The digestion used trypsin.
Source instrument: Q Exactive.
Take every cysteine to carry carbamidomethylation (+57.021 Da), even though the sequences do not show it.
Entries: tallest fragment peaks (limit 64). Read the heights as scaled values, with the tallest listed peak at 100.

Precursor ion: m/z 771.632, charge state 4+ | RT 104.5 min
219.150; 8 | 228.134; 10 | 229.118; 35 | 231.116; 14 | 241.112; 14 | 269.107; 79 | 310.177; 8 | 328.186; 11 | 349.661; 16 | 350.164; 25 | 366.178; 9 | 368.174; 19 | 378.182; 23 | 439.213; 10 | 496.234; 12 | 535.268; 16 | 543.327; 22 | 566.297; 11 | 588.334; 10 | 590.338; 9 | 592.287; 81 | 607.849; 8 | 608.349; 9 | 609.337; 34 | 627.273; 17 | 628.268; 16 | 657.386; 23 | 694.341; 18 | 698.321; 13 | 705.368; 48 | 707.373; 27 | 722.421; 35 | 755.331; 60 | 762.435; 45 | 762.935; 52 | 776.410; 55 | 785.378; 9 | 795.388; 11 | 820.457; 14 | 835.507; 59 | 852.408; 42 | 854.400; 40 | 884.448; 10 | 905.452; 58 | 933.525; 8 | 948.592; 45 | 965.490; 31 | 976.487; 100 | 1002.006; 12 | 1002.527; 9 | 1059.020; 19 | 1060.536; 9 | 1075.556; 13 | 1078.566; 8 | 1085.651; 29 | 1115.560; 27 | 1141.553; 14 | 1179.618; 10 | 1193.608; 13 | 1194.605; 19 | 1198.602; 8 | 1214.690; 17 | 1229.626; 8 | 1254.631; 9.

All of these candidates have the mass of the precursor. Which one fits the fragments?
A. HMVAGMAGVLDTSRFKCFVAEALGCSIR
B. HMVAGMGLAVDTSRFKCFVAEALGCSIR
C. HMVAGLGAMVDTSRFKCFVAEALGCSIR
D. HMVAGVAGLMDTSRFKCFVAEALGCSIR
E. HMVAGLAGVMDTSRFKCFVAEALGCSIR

A - HMVAGMAGVLDTSRFKCFVAEALGCSIR.

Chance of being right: 99%
What each peak is:
* 228.134 = internal-VAG
* 229.118 = internal-LD
* 231.116 = internal-MV
* 241.112 = a2
* 269.107 = b2
* 328.186 = internal-VLD
* 349.661 = b7++
* 350.164 = b3-H2O
* 368.174 = b3
* 439.213 = b4
* 496.234 = b5
* 535.268 = y4
* 592.287 = y5
* 627.273 = b6
* 705.368 = y6
* 755.331 = b8
* 776.410 = y7
* 854.400 = b9
* 905.452 = y8
* 976.487 = y9
* 1059.020 = y18++
* 1075.556 = y10
* 1115.560 = y19++
* 1193.608 = y21++